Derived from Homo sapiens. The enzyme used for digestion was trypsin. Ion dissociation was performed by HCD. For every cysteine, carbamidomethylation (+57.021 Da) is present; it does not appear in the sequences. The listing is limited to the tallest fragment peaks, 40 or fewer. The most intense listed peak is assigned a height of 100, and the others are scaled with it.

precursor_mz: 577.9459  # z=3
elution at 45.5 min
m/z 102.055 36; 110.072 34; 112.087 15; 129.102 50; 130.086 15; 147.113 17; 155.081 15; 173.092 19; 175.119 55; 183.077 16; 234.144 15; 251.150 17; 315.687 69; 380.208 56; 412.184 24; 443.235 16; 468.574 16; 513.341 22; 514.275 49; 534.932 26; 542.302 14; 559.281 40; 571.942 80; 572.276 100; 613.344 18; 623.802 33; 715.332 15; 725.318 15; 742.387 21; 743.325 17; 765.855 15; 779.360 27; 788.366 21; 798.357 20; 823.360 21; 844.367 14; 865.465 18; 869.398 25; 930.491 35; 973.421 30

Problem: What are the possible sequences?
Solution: EAEREGATEEAVRER - 99%

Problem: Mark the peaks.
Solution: y(1) at 175.119, y(5)^2 at 315.687, y(6)^2 at 380.208, y(10)^2 at 559.281, y(11)^2 at 623.802, y(14)^3 at 534.932, b(7) at 743.325, b(9) at 973.421, b(14)^2 at 779.360, y(3)-NH3 at 443.235, y(4)-NH3 at 542.302, y(5)-NH3 at 613.344, y(6)-NH3 at 742.387, b(2)-H2O at 183.077, b(7)-H2O at 725.318, a(1) at 102.055, a(2) at 173.092, a(7) at 715.332, precursor-H2O^3 at 571.942, precursor-NH3^3 at 572.276, imm(R-NH3) at 112.087